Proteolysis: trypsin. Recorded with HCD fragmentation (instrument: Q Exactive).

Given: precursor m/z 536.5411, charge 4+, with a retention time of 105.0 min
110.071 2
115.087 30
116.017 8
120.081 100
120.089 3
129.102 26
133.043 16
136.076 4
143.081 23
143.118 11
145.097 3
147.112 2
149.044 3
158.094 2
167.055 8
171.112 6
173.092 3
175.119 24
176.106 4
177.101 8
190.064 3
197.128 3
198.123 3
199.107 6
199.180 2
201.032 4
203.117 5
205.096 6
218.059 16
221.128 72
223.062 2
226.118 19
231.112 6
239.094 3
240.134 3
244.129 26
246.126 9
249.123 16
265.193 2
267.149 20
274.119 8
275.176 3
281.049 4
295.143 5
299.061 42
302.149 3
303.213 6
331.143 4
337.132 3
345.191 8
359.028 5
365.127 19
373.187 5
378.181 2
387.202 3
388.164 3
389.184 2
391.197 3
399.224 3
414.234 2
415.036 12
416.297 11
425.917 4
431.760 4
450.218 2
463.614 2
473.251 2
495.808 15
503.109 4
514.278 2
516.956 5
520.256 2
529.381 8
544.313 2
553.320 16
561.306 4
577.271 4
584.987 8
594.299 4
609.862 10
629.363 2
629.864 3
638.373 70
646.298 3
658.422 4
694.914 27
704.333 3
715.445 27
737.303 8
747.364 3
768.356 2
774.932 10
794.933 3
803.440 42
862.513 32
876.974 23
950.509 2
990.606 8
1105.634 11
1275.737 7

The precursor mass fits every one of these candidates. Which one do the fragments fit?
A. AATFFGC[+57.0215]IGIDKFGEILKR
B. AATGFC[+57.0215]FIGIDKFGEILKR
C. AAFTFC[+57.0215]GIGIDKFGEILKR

Candidate A.

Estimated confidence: 99%
Fragment ions: a2 at 115.087; imm F at 120.081; imm C(cam) at 133.043; b2 at 143.081; int(IG-CO) at 143.118; int(AT-CO) at 145.097; y1-NH3 at 158.094; int(IG) at 171.112; int(AT) at 173.092; y1 at 175.119; int(FG-CO) at 177.101; int(GC[+57.0215]-CO) at 190.064; int(FG) at 205.096; int(GC[+57.0215]) at 218.059; int(TF-CO) at 221.128; b3-H2O at 226.118; int(TF-H2O) at 231.112; b3 at 244.129; int(TF) at 249.123; y4++ at 265.193; int(FF-CO) at 267.149; int(FF) at 295.143; y2 at 303.213; int(GC[+57.0215]I) at 331.143; int(FGC[+57.0215]) at 365.127; b4-H2O at 373.187; int(GC[+57.0215]IG) at 388.164; b4 at 391.197; int(IGID) at 399.224; int(GIDK) at 414.234; y3 at 416.297; y11+++ at 425.917; y7++ at 431.760; y12+++ at 463.614; y8++ at 495.808; y13+++ at 516.956; b5-H2O at 520.256; y4 at 529.381; y9-H2O++ at 544.313; y9++ at 553.320; b6-H2O at 577.271; y15+++ at 584.987; y10++ at 609.862; y11-H2O++ at 629.363; y11-NH3++ at 629.864; y11++ at 638.373; y5 at 658.422; y12++ at 694.914; y6 at 715.445; b7-H2O at 737.303; y13++ at 774.932; y14-NH3++ at 794.933; y14++ at 803.440; y7 at 862.513; y15++ at 876.974; y16++ at 950.509; y8 at 990.606; y9 at 1105.634; y11 at 1275.737